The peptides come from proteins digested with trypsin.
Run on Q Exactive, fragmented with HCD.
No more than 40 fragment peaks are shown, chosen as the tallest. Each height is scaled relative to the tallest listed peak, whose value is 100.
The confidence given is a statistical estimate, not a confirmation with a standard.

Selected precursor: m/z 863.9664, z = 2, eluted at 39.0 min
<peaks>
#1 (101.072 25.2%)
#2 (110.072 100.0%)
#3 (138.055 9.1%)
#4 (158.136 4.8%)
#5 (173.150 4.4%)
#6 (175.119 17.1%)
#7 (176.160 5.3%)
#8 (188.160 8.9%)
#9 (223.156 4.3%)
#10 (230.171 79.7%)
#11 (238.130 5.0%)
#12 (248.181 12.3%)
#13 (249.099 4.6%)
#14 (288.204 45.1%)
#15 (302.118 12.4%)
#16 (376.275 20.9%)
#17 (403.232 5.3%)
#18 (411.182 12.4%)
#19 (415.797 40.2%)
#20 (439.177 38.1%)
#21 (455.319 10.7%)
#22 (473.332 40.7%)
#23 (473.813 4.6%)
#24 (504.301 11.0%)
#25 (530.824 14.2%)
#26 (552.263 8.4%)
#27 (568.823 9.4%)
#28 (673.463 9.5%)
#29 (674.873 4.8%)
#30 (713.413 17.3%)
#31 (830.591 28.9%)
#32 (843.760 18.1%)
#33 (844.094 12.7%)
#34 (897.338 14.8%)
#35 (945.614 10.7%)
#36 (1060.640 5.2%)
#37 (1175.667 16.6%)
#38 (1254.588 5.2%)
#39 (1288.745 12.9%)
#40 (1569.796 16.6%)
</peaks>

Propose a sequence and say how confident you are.
(+42.01)-MQHLDDDK(+229.16)PK(+229.16) (very strong, 99%)

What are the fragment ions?
imm. Q 101.072, imm. H 110.072, tag ion 230.171, b2 302.118, y1 376.275, a3 411.182, b3 439.177, y2-H2O 455.319, y2 473.332, y5(2+) 530.824, b4 552.263, y8(2+) 713.413, y3 830.591, b7 897.338, y4 945.614, y5 1060.640, y6 1175.667, b8 1254.588, y7 1288.745

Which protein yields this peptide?
Solute carrier family 2 member 3b (slc2a3b, A0A669EWQ6), residues 1 to 10.